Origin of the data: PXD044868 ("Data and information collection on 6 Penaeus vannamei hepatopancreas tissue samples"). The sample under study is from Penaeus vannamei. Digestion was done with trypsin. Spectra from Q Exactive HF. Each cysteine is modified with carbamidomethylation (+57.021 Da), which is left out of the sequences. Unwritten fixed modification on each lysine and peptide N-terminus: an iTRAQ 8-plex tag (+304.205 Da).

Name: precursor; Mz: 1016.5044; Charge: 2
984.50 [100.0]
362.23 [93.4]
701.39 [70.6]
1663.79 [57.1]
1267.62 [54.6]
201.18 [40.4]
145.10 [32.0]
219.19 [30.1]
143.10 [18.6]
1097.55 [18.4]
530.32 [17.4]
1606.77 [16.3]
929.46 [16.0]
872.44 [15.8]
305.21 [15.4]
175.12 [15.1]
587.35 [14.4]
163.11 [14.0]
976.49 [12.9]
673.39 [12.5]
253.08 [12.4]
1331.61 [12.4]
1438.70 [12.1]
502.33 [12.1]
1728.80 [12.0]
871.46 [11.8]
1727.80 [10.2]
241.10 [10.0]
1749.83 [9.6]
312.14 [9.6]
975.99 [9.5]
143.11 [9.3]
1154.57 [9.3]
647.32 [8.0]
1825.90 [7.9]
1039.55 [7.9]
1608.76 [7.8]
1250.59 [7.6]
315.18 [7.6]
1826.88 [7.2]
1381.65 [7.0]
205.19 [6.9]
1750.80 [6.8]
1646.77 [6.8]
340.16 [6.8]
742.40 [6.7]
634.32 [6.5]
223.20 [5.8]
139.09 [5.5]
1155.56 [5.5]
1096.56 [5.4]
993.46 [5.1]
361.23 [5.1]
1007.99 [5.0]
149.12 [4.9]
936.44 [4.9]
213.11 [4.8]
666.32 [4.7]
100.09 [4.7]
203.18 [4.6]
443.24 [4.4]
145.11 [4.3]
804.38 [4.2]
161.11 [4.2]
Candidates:
1. GPAGNP(+15.99)GPAGPQGFQGM(+15.99)R	less likely
2. GPAGNP(+15.99)GPAGP(+15.99)QGFQGMR	less likely
Fragment matches, assuming the first:
175.12,y(1)
305.21,tag ion
315.18,y(3)-CH4SO
340.16,int PAGN
362.23,b(1)
443.24,y(4)-CH4SO
502.33,a(3)
530.32,b(3)
587.35,b(4)
647.32,y(6)-CH4SO
666.32,y(13)++
673.39,a(5)
701.39,b(5)
871.46,b(7)
872.44,y(8)-CH4SO
929.46,y(9)-CH4SO
936.44,y(8)
984.50,p-CH4SO++
993.46,y(9)
1007.99,p-NH3++
1039.55,b(9)
1096.56,b(10)
1097.55,y(11)-CH4SO
1154.57,y(12)-CH4SO
1267.62,y(13)-CH4SO
1331.61,y(13)
1606.77,y(17)-CH4SO